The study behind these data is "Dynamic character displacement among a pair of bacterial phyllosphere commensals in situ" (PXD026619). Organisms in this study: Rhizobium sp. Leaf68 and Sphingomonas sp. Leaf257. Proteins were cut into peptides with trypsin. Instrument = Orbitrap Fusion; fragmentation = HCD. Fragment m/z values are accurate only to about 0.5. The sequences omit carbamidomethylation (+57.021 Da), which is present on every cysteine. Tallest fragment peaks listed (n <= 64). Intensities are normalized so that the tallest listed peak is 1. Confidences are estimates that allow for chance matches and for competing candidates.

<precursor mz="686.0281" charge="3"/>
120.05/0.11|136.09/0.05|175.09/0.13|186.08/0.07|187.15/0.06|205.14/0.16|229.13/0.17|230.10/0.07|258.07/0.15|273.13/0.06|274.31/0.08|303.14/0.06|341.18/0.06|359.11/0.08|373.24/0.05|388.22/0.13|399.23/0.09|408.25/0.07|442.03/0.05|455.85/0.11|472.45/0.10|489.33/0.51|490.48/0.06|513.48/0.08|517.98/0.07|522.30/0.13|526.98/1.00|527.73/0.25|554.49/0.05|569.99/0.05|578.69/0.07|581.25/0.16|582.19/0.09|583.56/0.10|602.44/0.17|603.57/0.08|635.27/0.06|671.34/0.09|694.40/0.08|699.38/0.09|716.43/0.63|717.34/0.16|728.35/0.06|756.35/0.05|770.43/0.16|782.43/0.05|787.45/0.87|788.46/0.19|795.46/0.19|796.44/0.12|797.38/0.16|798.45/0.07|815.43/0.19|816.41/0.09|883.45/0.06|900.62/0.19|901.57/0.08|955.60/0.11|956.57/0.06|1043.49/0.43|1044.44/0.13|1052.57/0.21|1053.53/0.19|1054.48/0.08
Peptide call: TPGATDQGSIDLIANLTNVR
Probability: 99%
Mods: none
Molecular formula: C86H146N26O32
Theoretical neutral mass: 2055.0596 Da
Error: +1.4 ppm
Bonds covered: 12 of 19
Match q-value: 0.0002
Precursor neutral mass: 2055.062 Da
Peak assignments: 175.09 [y1], 274.31 [y2], 388.22 [y3], 489.33 [y4], 602.44 [y5], 716.43 [y6], 787.45 [y7], 900.62 [y8], 671.34 [b7], 728.35 [b8], 815.43 [b9], 1043.49 [b11], 522.30 [b11++], 635.27 [b13++], 699.38 [y6-NH3], 770.43 [y7-NH3], 797.38 [b9-H2O], 455.85 [b10-H2O++], 569.99 [b12-H2O++], 490.48 [y4 M+1], 603.57 [y5 M+1], 717.34 [y6 M+1], 788.46 [y7 M+1], 816.41 [b9 M+1], 901.57 [y8 M+1], 1044.44 [b11 M+1]